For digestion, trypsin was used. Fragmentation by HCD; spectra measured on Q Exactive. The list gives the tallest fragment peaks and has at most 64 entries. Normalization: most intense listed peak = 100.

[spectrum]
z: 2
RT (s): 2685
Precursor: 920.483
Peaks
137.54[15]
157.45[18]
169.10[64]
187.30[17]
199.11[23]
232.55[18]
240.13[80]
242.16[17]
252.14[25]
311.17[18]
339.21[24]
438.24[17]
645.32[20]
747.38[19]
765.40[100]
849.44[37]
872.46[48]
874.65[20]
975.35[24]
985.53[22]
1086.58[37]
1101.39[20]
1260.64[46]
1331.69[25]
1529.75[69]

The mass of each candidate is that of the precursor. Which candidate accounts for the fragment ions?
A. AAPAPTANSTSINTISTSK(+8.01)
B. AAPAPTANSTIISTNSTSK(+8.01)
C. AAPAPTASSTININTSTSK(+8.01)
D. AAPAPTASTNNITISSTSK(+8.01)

AAPAPTASSTININTSTSK(+8.01), labeled C. Matching the b and y ions to the spectrum gives 7 for A, 8 for B, 11 for C and 7 for D.

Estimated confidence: confident
Explained peaks: y2 = 242.16, y6 = 645.32, y8 = 872.46, y9 = 985.53, y10 = 1086.58, y12 = 1260.64, y13 = 1331.69, y15(2+) = 765.40, y17(2+) = 849.44, b3 = 240.13, b4 = 311.17, int. AP = 169.10, int. PT = 199.11, int. PAPTA = 438.24